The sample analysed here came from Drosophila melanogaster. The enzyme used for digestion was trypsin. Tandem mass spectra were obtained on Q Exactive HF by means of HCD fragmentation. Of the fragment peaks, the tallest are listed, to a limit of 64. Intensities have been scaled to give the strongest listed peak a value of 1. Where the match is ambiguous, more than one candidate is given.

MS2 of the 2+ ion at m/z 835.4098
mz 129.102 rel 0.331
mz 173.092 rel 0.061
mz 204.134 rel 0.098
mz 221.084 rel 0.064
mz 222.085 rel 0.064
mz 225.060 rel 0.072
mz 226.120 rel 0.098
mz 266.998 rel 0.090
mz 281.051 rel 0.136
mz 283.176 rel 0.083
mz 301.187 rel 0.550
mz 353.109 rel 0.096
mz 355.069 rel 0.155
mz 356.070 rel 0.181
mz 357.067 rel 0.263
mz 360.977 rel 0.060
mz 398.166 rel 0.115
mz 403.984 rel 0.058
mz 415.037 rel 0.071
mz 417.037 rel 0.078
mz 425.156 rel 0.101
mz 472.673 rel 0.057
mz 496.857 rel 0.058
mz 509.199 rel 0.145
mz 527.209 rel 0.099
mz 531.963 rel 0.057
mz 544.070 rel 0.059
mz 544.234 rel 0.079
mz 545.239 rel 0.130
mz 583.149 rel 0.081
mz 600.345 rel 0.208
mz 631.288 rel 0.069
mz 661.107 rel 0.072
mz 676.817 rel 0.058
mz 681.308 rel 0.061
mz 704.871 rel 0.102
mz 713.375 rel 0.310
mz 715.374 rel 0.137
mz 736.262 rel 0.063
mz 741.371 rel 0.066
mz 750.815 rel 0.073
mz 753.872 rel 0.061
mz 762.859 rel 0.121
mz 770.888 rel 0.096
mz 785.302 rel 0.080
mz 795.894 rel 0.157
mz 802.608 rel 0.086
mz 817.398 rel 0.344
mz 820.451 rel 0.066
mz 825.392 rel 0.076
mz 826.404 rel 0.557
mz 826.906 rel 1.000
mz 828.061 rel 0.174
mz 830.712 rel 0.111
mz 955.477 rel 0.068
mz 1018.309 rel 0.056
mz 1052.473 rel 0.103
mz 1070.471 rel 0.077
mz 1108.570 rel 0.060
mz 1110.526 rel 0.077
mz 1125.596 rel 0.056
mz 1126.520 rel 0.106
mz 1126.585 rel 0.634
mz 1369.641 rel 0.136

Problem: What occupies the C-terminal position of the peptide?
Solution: The residue is lysine (K).

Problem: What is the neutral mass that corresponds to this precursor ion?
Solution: With 1.00728 as the proton mass, (m/z − 1.00728) × 2 = 1668.805 Da.

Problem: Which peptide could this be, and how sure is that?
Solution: EDGNKPGKEDGNKPGK (almost certain)

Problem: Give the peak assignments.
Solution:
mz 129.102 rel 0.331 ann y1-H2O
mz 173.092 rel 0.061 ann ?
mz 204.134 rel 0.098 ann y2
mz 221.084 rel 0.064 ann ?
mz 222.085 rel 0.064 ann ?
mz 225.060 rel 0.072 ann ?
mz 226.120 rel 0.098 ann ?
mz 266.998 rel 0.090 ann ?
mz 281.051 rel 0.136 ann ?
mz 283.176 rel 0.083 ann y3-H2O
mz 301.187 rel 0.550 ann y3
mz 353.109 rel 0.096 ann ?
mz 355.069 rel 0.155 ann ?
mz 356.070 rel 0.181 ann ?
mz 357.067 rel 0.263 ann ?
mz 360.977 rel 0.060 ann ?
mz 398.166 rel 0.115 ann ?
mz 403.984 rel 0.058 ann ?
mz 415.037 rel 0.071 ann ?
mz 417.037 rel 0.078 ann ?
mz 425.156 rel 0.101 ann ?
mz 472.673 rel 0.057 ann ?
mz 496.857 rel 0.058 ann ?
mz 509.199 rel 0.145 ann ?
mz 527.209 rel 0.099 ann b5-NH3
mz 531.963 rel 0.057 ann ?
mz 544.070 rel 0.059 ann ?
mz 544.234 rel 0.079 ann b5
mz 545.239 rel 0.130 ann ?
mz 583.149 rel 0.081 ann ?
mz 600.345 rel 0.208 ann y6
mz 631.288 rel 0.069 ann ?
mz 661.107 rel 0.072 ann ?
mz 676.817 rel 0.058 ann ?
mz 681.308 rel 0.061 ann ?
mz 704.871 rel 0.102 ann ?
mz 713.375 rel 0.310 ann y14(2+)
mz 715.374 rel 0.137 ann y7
mz 736.262 rel 0.063 ann ?
mz 741.371 rel 0.066 ann ?
mz 750.815 rel 0.073 ann ?
mz 753.872 rel 0.061 ann ?
mz 762.859 rel 0.121 ann ?
mz 770.888 rel 0.096 ann y15(2+)
mz 785.302 rel 0.080 ann ?
mz 795.894 rel 0.157 ann ?
mz 802.608 rel 0.086 ann ?
mz 817.398 rel 0.344 ann ?
mz 820.451 rel 0.066 ann ?
mz 825.392 rel 0.076 ann ?
mz 826.404 rel 0.557 ann b8
mz 826.906 rel 1.000 ann ?
mz 828.061 rel 0.174 ann ?
mz 830.712 rel 0.111 ann ?
mz 955.477 rel 0.068 ann y9-NH3
mz 1018.309 rel 0.056 ann ?
mz 1052.473 rel 0.103 ann b10-H2O
mz 1070.471 rel 0.077 ann b10
mz 1108.570 rel 0.060 ann y11-H2O
mz 1110.526 rel 0.077 ann ?
mz 1125.596 rel 0.056 ann ?
mz 1126.520 rel 0.106 ann ?
mz 1126.585 rel 0.634 ann y11
mz 1369.641 rel 0.136 ann b13

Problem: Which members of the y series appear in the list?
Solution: y2, y3, y6, y7, y11, y14 and y15.